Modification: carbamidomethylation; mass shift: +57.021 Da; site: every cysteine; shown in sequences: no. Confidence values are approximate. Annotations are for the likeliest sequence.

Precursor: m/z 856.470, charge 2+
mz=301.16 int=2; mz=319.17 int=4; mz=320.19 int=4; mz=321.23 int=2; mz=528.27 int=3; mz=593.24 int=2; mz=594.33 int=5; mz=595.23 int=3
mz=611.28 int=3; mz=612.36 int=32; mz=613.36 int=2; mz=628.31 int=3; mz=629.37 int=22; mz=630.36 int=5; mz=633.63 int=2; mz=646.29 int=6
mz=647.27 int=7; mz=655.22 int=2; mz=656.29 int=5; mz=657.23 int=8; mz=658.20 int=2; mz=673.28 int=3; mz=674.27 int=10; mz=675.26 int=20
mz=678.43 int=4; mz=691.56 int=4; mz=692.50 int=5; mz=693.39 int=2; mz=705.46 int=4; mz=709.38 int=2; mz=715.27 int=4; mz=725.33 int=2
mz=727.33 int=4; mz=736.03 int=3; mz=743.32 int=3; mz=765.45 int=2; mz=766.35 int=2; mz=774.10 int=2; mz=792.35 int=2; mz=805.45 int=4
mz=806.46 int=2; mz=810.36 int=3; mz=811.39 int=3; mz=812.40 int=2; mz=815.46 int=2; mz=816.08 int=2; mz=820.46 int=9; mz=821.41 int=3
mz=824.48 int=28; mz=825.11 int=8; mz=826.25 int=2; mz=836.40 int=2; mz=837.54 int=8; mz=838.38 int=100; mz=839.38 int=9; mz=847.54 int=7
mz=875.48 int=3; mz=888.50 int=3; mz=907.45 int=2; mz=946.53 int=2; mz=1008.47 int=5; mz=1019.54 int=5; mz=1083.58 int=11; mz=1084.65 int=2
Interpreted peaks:
611.28,y5-H2O+
612.36,y5-NH3+
629.37,y5+
630.36,y5+ isotope
678.43,y11++
743.32,b6-NH3+
766.35,y6+
820.46,y7-NH3+
821.41,y7-NH3+ isotope
837.54,y7+
875.48,b7+
946.53,b8+
1083.58,b9+
1084.65,b9+ isotope
Proposed peptide: LKDKKM(+15.99)DAHPPRLF (99%)
PTMs: oxidation on M6; Bonds covered: 4 of 13; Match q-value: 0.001; Order taken from the database: L1-D3, K4-D7, P10-F14

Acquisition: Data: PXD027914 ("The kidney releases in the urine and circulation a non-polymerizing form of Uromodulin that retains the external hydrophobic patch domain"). Organism of origin: Homo sapiens. Conditions of this sample: method: Orbitrap Fusion Lumos, chymotrypsin digest, CID. The protease used was chymotrypsin. The data were collected using CID fragmentation. Expect fragment mass errors of up to 0.5 m/z.